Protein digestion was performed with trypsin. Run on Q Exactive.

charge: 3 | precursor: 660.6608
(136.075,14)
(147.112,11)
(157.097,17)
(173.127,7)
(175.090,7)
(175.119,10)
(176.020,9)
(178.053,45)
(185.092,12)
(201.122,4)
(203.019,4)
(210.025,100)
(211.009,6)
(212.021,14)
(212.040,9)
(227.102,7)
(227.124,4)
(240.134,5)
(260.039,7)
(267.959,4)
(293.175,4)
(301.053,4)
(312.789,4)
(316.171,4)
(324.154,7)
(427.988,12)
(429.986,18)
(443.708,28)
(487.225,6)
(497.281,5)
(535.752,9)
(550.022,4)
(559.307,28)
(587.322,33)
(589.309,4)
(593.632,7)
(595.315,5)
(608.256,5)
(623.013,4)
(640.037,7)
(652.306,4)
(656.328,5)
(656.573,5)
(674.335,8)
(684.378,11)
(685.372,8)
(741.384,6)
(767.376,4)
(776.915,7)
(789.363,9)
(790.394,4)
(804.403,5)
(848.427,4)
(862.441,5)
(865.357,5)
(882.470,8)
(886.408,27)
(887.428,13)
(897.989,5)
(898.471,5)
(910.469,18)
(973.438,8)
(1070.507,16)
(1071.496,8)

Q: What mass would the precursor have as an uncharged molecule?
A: 1978.961 Da, calculated as (m/z − 1.00728) × 3.

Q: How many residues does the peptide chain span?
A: Number of residues: 18.

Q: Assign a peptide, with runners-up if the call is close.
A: KLECLPPEPSPDDPESVK - very high

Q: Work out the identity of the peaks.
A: 587.322 b5, 443.708 y8 2+, 559.307 y5, 886.408 y8, 910.469 b8, 1070.507 y10, 684.378 b6, 147.112 y1, 535.752 y10 2+, 789.363 y7, 973.438 y9, 674.335 y6, 882.470 a8, 324.154 int PPE, 487.225 y9 2+, 656.328 y6-H2O